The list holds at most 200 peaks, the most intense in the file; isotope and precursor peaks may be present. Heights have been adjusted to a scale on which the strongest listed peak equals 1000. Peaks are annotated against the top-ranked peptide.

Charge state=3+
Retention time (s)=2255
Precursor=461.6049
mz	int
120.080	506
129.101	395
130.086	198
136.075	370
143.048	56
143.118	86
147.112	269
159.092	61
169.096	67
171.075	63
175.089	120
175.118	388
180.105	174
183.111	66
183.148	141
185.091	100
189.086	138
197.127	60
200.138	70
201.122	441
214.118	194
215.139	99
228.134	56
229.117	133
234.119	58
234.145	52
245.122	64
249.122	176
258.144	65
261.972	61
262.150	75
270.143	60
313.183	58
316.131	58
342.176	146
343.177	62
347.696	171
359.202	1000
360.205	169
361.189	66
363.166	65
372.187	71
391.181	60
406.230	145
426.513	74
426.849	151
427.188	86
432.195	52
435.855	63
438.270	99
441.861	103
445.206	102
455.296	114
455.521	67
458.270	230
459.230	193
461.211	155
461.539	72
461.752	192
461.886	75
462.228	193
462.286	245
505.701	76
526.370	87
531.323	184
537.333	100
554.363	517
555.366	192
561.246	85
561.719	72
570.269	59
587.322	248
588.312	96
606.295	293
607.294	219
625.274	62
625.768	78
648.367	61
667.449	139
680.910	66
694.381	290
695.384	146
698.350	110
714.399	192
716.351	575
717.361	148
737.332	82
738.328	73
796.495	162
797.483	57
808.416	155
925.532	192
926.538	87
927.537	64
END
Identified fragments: y1 175.118; y2 262.150; y3 359.202; y3++ 180.105; y4 458.270; y6 716.351; b4 455.296; b5 554.363; b6 667.449; b7 796.495; b8 925.532; y2-NH3 245.122; y3-NH3 342.176; y6-H2O 698.350; b4-NH3 438.270; b5-NH3 537.333; a5 526.370; y3-NH3 isotope 343.177; y3 isotope 360.205; b5 isotope 555.366; y6 isotope 717.361; b8 isotope 926.538; b8 2nd isotope 927.537
Best hit: KLVNVLEEVPSR - 0.99
Calculated monoisotopic mass: 1381.7929 Da
Explained intensity: 35%
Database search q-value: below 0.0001
Source protein: THO complex subunit 7 homolog (thoc-7, Q9U3S3)

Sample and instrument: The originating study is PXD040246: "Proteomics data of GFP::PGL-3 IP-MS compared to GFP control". The sample analysed here came from Caenorhabditis elegans. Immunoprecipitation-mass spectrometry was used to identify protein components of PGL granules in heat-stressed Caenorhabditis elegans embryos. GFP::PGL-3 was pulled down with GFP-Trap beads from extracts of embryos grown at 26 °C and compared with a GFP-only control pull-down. Sample conditions: material: embryos; treatment: heat stress (26 °C); extract: GFP-Trap immunoprecipitation. Digestion of the proteins employed trypsin. MS/MS on Orbitrap Exploris 480, fragmentation by HCD.